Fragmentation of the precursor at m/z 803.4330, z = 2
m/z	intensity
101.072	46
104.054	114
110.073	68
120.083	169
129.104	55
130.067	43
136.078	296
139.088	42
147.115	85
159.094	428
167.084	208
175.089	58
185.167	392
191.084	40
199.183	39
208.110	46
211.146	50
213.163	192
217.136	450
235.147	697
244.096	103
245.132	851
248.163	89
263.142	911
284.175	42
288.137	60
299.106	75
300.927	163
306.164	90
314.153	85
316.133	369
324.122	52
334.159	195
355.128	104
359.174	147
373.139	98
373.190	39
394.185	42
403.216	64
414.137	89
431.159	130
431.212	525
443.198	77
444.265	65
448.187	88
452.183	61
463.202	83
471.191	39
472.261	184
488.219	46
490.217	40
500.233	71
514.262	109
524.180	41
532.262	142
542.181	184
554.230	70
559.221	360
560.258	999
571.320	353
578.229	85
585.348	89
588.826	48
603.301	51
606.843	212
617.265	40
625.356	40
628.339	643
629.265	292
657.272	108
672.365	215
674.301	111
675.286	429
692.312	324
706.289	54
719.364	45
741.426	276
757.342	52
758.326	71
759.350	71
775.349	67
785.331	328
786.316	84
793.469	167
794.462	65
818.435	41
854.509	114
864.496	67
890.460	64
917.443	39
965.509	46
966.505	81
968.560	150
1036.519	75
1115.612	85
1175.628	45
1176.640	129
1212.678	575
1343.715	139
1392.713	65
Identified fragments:
* 147.115 = y1 +K
* 248.163 = y2 +T
* 571.320 = y5 +PPE
* 628.339 = y6 +G
* 741.426 = y7 +I
* 854.509 = y8 +L
* 968.560 = y9 +N
* 1115.612 = y10 +F
* 1212.678 = y11 +P
* 606.843 = y11^2
* 1343.715 = y12 +M
* 672.365 = y12^2
* 263.142 = b2 +YV
* 394.185 = b3 +M
* 129.104 = y1-18
* 245.132 = b2-18
* 235.147 = a2
* 359.174 = internal PFN
* 472.261 = internal PFNL
* 490.217 = internal MPFN
* 585.348 = internal PFNLI
* 104.054 = imm M
* 120.083 = imm F
* 136.078 = imm Y
Proposed peptides:
1) YVMPFNLIGPPETK - 99%
Mods: none
Chemical formula: C76H116N16O20S
Calculated mass: 1604.8273 Da
Intensity explained: 39%
Cleavages seen: 10 of 13
Observed mass: 1604.851 Da
Specificity: one end was not made by the enzyme
Stretches of unproven order: Y1-V2, P10-E12

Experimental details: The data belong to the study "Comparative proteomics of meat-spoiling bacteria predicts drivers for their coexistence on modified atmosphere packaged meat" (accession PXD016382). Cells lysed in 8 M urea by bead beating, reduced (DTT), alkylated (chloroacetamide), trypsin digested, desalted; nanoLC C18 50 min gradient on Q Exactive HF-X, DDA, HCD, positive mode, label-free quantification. Recorded for this sample: material: bacterial cells; medium: meat simulation medium; time: exponential growth phase. Protein cleavage by trypsin. Fragment spectra were generated by HCD and measured on Q Exactive HF-X.